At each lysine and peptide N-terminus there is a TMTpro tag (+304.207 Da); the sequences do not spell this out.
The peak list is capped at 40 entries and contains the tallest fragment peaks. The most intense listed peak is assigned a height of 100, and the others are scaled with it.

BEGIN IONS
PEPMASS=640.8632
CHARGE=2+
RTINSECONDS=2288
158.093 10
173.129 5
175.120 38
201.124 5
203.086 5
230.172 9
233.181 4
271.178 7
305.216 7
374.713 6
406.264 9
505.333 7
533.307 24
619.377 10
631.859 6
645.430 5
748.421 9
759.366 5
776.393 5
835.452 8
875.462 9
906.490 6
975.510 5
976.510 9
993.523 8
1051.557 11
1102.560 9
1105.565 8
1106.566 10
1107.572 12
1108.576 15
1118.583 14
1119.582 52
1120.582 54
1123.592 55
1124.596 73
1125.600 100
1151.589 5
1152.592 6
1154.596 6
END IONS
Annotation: 175.120 y1 +R, 533.307 y5, 776.393 y7 +NE, 875.462 y8 +V, 406.264 b1 +T, 505.333 b2 +V, 619.377 b3 +N, 748.421 b4 +E, 835.452 b5 +S, 906.490 b6 +A, 993.523 b7 +S, 158.093 y1-17, 271.178 y2-17, 759.366 y7-17, 975.510 b7-18, 631.859 p-18^2+, 305.216 whole tag
Peptide candidates:
- TVNESASLR (99%)
Molecular formula: C47[13C]7H94N14[15N]2O19; Matched intensity: 27%; Source protein: Insulin receptor (Insr, P15208); Order not fixed by the main ion series: none

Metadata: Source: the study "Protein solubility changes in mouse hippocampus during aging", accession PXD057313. Derived from Mus musculus. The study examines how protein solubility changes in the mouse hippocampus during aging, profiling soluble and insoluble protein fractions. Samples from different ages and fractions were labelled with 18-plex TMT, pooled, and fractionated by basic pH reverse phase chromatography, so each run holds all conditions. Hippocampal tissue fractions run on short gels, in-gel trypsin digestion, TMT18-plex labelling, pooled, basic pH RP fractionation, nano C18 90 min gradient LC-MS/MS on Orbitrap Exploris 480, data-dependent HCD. The sample: run type: fraction series; material: hippocampus; fraction: 27. Digestion: trypsin. How were the spectra acquired? On Orbitrap Exploris 480, using HCD.